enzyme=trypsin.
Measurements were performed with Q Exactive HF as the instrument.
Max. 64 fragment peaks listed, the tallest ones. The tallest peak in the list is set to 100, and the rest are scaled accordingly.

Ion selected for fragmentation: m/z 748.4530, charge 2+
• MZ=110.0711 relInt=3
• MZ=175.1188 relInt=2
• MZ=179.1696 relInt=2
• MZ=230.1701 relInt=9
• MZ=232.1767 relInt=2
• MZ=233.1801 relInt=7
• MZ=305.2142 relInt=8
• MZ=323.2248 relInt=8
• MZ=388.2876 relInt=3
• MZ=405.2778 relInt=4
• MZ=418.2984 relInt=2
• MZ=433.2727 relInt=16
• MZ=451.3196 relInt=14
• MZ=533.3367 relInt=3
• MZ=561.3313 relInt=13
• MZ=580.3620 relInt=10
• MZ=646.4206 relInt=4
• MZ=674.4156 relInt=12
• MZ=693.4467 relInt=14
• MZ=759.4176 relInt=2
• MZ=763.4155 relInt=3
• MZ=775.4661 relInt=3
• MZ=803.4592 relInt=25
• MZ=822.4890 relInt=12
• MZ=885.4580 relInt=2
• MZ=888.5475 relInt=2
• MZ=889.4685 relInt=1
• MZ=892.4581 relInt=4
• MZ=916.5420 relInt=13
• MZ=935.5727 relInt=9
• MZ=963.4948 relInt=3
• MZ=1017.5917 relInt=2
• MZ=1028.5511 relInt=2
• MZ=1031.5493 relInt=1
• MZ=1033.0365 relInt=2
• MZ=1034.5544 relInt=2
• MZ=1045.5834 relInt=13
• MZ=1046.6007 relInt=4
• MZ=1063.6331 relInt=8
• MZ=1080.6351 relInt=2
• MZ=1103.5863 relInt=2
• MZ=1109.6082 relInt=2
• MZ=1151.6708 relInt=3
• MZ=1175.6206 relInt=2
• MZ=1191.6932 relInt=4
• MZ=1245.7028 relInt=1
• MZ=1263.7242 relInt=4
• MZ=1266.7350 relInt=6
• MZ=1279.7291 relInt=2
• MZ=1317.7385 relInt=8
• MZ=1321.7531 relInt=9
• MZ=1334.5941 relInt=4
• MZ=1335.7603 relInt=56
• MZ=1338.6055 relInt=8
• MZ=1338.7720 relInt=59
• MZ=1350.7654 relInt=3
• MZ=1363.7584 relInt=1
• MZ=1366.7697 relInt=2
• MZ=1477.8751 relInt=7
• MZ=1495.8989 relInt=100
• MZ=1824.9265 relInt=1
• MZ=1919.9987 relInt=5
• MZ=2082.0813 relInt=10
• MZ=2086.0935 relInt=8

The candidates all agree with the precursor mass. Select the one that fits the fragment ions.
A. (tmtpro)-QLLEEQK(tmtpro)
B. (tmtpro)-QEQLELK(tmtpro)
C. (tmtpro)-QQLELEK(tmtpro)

Candidate C: (tmtpro)-QQLELEK(tmtpro). Matched fragment ions of the b and y series: 4 for A, 6 for B and 12 for C.

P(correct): 0.99
Labelled peaks: 451.32 -> y1, 580.36 -> y2, 693.45 -> y3, 822.49 -> y4, 935.57 -> y5, 1063.63 -> y6, 433.27 -> b1, 561.33 -> b2, 674.42 -> b3, 803.46 -> b4, 916.54 -> b5, 1045.58 -> b6, 1046.60 -> y6-17, 1028.55 -> b6-17, 405.28 -> a1, 533.34 -> a2, 646.42 -> a3, 775.47 -> a4, 888.55 -> a5, 1017.59 -> a6, 1495.90 -> prec, 305.21 -> tag ion